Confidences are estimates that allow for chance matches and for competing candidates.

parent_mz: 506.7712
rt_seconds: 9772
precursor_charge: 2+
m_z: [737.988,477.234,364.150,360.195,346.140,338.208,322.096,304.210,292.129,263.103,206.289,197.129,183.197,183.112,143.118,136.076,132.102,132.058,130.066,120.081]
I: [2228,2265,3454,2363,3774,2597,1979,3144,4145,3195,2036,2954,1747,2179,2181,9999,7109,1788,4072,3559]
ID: FDTIYQIL - confident, 98%
PTMs: none
Theoretical neutral mass: 1011.5277 Da
Matched intensity: 56%
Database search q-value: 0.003
Protein: E3 ubiquitin/ISG15 ligase TRIM25 (TRIM25, Q14258)
Location: 274-281
Protein's organism: Homo sapiens
Peptide ends: one end was not made by the enzyme
Labelled peaks:
m/z 136.076: Imm-Y
m/z 132.102: y1
m/z 292.129: YQ internal
m/z 346.140: b3-H2O
m/z 120.081: Imm-F
m/z 364.150: b3
m/z 263.103: b2
m/z 477.234: b4

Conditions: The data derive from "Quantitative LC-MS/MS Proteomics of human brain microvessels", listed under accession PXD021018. The sample analysed here came from Homo sapiens. Sample conditions: material: brain microvessels; extract: tryptic peptides (FASP). Proteins were subjected to digestion with trypsin. Measured on Q Exactive HF (HCD).